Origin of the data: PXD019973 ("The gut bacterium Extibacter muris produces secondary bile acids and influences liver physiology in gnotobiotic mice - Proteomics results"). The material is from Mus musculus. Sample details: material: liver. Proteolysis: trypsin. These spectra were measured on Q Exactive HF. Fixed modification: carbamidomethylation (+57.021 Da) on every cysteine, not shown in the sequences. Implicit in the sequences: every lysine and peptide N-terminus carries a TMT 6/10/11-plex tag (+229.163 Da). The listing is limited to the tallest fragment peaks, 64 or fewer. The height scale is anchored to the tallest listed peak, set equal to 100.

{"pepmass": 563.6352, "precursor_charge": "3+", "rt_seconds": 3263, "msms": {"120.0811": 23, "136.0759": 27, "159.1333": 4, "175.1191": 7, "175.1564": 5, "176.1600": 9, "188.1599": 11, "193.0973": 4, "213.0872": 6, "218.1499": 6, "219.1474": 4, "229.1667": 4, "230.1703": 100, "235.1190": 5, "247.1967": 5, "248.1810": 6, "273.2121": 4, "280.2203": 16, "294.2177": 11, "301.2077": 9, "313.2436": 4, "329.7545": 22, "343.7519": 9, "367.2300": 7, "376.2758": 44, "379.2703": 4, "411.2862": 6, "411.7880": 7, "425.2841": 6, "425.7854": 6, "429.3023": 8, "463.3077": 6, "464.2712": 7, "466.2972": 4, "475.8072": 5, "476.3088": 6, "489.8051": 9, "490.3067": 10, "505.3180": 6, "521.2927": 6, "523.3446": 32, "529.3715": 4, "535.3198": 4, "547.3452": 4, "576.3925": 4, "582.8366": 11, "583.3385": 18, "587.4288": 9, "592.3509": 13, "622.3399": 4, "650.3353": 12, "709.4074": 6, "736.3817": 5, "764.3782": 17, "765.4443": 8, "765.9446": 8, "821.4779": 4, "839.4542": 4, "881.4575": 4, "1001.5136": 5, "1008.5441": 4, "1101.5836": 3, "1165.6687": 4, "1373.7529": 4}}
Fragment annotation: 376.28 is y1 | 505.32 is y2 | 592.35 is y3 | 301.21 is b1 | 464.27 is b2 | 521.29 is b3 | 650.34 is b4 | 764.38 is b5 | 273.21 is a1 | 622.34 is a4 | 736.38 is a5 | 136.08 is immonium Y | 230.17 is whole tag
Top candidate: AYGENIGYSEK (confidence 99%)
Formula: C70[13C]8H119N15[15N]2O24; Calculated mass: 1687.8823 Da; Mass error: +0.9 ppm; Matched intensity: 40%; Bond coverage: 8 of 10; Source protein: Sodium/potassium-transporting ATPase subunit beta-1 (Atp1b1, P14094); Precursor neutral mass: 1687.884 Da; Residues the ladder does not order: I6-Y8